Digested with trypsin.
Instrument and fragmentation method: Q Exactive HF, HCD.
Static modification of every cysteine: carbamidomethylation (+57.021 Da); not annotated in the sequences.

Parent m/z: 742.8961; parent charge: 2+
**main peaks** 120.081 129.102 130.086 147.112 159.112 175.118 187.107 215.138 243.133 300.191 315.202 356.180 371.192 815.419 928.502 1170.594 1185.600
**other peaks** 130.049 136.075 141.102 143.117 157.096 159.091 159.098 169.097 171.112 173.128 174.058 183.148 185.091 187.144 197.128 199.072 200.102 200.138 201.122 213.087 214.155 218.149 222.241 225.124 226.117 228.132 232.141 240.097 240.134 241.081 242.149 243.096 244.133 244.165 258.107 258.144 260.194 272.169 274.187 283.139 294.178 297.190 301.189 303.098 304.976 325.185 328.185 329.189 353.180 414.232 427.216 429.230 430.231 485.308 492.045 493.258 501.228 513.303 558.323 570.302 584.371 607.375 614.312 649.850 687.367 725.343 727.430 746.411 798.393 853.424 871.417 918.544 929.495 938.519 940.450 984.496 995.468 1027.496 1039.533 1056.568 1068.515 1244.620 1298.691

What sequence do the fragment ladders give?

Precursor m/z 742.8961 at 2+ works out to 1483.778 Da neutral mass.

y-ion series, C-terminus onward, starting at 19.018 (water plus a proton):
y1 147.112: +128.094 = K
y2 218.149: +71.037 = A
y3 315.202: +97.053 = P
y4 430.231: +115.029 = D
y5 558.323: +128.092 = K
y6 687.367: +129.044 = E
y7 815.419: +128.052 = Q
y8 928.502: +113.083 = L/I
y9 1056.568: +128.066 = Q
y10 1185.600: +129.032 = E
y11 1298.691: +113.091 = L/I
Final y -> MH+: 186.09 = a gap that could be W, or S + V

Series: b; read from: N-terminus; start: a proton (1.007):
b2 187.107: +186.100 = a gap that could be S + V
b3 300.191: +113.084 = L/I
b4 429.230: +129.039 = E
b? 1170.594: +741.364 = an unassigned stretch
What remains between the final b ion and the whole peptide (MH+, less water)? 296.18 = an unassigned stretch

Reading, N- to C-terminus: [186.100]LEQLQEKDPAK (unresolved stretches are given as masses). Any L could be I.

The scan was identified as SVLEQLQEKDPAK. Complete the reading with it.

SV accounts for the 186.100 gap (calc. 186.100).
Total: 1483.788 Da calculated, 1483.778 Da from the precursor.

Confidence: secure
Marked peaks: 129.102 is y1-18, 130.086 is y1-17, 147.112 is y1, 159.112 is a2, 169.097 is b2-18, 185.091 is int(DP-28), 187.107 is b2, 200.138 is y2-18, 201.122 is y2-17, 213.087 is int(DP), 214.155 is int(QL-28), 215.138 is int(LE-28), 218.149 is y2, 225.124 is int(LE-18), 240.097 is int(EQ-18), 240.134 is int(EK-18), 242.149 is int(QL), 243.133 is int(LE), 258.107 is int(EQ), 258.144 is int(EK), 297.190 is y3-18, 300.191 is b3, 315.202 is y3, 353.180 is int(LEQ-18), 371.192 is int(LEQ), 429.230 is b4, 430.231 is y4, 501.228 is int(QEKD), 558.323 is y5, 649.850 is y11(2+), 687.367 is y6, 798.393 is y7-17, 815.419 is y7, 928.502 is y8, 1039.533 is y9-17, 1056.568 is y9, 1170.594 is b10, 1185.600 is y10, 1298.691 is y11